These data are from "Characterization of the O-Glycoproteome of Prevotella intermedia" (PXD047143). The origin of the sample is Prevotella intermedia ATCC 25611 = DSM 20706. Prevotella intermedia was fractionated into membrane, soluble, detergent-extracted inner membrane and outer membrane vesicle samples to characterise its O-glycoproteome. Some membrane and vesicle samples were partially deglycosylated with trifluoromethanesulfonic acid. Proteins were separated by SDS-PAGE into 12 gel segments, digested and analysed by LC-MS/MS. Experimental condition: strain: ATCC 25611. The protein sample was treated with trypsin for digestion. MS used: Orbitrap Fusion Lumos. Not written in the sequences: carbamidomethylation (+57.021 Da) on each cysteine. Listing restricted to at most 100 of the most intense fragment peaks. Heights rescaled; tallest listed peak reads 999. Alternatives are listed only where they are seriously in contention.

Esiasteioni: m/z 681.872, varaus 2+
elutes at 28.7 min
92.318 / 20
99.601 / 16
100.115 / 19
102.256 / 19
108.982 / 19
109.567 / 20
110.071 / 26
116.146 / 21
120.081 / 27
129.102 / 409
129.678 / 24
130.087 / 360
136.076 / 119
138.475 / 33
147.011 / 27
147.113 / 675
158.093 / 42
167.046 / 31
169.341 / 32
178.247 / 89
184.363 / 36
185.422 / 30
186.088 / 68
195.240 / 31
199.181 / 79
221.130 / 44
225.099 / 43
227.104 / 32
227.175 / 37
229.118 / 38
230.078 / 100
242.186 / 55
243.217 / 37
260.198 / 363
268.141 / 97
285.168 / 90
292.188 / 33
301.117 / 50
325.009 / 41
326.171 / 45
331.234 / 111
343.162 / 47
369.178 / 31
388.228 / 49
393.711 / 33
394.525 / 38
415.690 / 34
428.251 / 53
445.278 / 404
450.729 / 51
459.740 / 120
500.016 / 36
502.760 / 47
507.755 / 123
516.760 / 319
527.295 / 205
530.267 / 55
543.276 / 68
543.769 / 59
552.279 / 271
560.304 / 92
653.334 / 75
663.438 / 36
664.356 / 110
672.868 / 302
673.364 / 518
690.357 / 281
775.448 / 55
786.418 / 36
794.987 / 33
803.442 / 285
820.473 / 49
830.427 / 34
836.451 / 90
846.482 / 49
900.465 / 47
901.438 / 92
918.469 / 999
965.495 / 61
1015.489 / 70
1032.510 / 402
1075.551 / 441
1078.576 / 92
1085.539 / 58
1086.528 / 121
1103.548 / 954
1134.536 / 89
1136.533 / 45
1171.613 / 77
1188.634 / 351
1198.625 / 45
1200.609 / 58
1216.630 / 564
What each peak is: 918.469 -> b7; 1103.548 -> b9; 147.113 -> y1; 1216.630 -> b10; 673.364 -> prec-NH3++; 1075.551 -> a9; 129.102 -> y1-H2O; 445.278 -> y4; 1032.510 -> b8; 260.198 -> y2; 130.087 -> y1-NH3; 1188.634 -> a10; 516.760 -> b8++; 672.868 -> prec-H2O++; 803.442 -> b6; 690.357 -> b5; 552.279 -> b9++; 527.295 -> b4; 507.755 -> b8-H2O++; 1086.528 -> b9-NH3; 459.740 -> b7++; 136.076 -> imm. Y; 331.234 -> y3; 230.078 -> int. DN; 268.141 -> b2-NH3; 560.304 -> y5; 901.438 -> b7-NH3; 1078.576 -> y9; 836.451 -> y7; 285.168 -> b2; 1015.489 -> b8-NH3; 543.276 -> y5-NH3; 186.088 -> int. NA; 965.495 -> y8; 543.769 -> b9-NH3++; 1085.539 -> b9-H2O; 242.186 -> y2-H2O; 775.448 -> a6; 428.251 -> y4-NH3; 450.729 -> b7-H2O++; 301.117 -> int. DNA; 900.465 -> b7-H2O; 343.162 -> int. IDN; 1198.625 -> b10-H2O; 158.093 -> int. NA-CO; 229.118 -> int. ID; 786.418 -> b6-NH3; 393.711 -> b6-NH3++
Top hit: QRIEYIDNALK
P(correct): 99%
Share of listed intensity explained: 85%
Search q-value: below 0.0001
Precursor neutral mass: 1361.729 Da
Stretches of unproven order: Q1-R2